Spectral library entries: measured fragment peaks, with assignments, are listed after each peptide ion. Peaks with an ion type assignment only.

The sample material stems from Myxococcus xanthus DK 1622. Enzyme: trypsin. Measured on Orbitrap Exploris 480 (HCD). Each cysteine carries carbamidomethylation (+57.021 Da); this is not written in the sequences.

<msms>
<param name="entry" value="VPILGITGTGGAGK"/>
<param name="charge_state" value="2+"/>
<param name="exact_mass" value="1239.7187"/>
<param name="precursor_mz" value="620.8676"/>
<mz_array>275.173 310.213 324.228 332.193 381.251 389.215 395.303 423.297 452.327 480.320 490.264 494.338 547.283 562.326 571.333 593.407 630.320 648.331 761.420 800.424 818.437 931.520 1044.605 1141.662</mz_array>
<intensity_array>0.030 0.284 0.253 0.041 0.101 0.080 0.102 0.158 0.031 0.056 0.042 0.083 0.177 0.027 0.636 0.037 0.028 0.437 0.134 0.031 1.000 0.855 0.302 0.071</intensity_array>
<ann>"y3" "b3" "internal PIL" "y4" "internal PILG" "y5" "a4" "b4" "a5" "b5" "y6" "internal PILGI" "y7" "y13-H2O++" "y13++" "b6" "y8-H2O" "y8" "y9" "y10-H2O" "y10" "y11" "y12" "y13"</ann>
</msms>
Probability correct: 99%

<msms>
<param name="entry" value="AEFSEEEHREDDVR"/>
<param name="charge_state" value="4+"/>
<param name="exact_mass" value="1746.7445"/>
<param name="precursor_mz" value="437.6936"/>
<mz_array>274.188 463.724 467.540 516.563 516.897 528.251 592.770 648.280 657.287 692.305 700.803</mz_array>
<intensity_array>1.000 0.141 0.228 0.210 0.238 0.114 0.305 0.133 0.391 0.105 0.676</intensity_array>
<ann>"y2" "y7++" "y11+++" "y12+++" "y12+++ 13C" "y8++" "y9++" "y10-H2O++" "y10++" "y11-NH3++" "y11++"</ann>
</msms>
Probability correct: 99%

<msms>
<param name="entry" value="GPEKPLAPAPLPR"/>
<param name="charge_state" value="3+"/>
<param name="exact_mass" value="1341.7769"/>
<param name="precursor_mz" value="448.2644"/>
<mz_array>255.145 258.144 272.172 282.181 284.125 325.703 338.196 347.203 379.234 385.256 395.727 410.276 412.221 431.248 482.309 509.270 553.346 650.399 693.394 861.489</mz_array>
<intensity_array>0.091 0.022 0.148 0.068 0.066 0.196 0.020 0.032 0.019 0.053 0.156 0.041 0.034 0.021 1.000 0.030 0.174 0.283 0.409 0.044</intensity_array>
<ann>"y2-NH3" "internal EK" "y2" "internal PLA" "b3" "y6++" "b7-H2O++" "b7++" "internal PLAP" "y3" "b8++" "internal KPLA" "b4" "b9++" "y4" "b5" "y5" "y6" "b7" "b9"</ann>
</msms>
Probability correct: 98%